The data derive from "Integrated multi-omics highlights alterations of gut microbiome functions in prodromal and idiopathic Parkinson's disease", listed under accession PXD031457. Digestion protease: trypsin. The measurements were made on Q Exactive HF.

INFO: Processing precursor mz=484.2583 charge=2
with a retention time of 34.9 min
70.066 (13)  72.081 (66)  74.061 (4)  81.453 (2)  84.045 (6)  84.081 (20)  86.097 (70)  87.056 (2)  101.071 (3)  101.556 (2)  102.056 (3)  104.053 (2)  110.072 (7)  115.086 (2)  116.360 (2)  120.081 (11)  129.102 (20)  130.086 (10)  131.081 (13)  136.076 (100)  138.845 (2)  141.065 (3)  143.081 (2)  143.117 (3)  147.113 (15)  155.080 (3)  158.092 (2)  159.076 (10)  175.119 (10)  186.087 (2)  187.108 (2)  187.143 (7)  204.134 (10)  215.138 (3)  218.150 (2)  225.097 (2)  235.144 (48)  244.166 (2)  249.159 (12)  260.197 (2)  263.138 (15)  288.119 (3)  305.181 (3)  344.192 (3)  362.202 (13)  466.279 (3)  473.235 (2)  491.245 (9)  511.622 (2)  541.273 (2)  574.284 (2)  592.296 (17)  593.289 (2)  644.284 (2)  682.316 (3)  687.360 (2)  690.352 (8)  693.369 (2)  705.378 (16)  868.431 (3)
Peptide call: VYLTEGTGK, 0.99
Modifications: none | Theoretical neutral mass: 966.5022 Da | Error: -0.2 ppm | Share of listed intensity explained: 82%
Ions assigned: 136.076: imm(Y), 86.097: imm(L/I), 72.081: imm(V), 235.144: a2, 129.102: y1-H2O, 84.081: imm(K-NH3), 592.296: y6, 705.378: y7, 147.113: y1, 263.138: b2, 131.081: internal GT-CO, 362.202: y4, 204.134: y2, 159.076: internal GT, 130.086: y1-NH3, 491.245: y5, 187.143: internal LT-CO, 84.045: imm(E-H2O), 74.061: imm(T), 215.138: internal LT, 305.181: y3, 868.431: y8, 102.056: imm(E), 141.065: internal GT-H2O, 344.192: y4-H2O, 288.119: internal TEG, 473.235: y5-H2O, 574.284: y6-H2O, 187.108: y2-NH3, 687.360: y7-H2O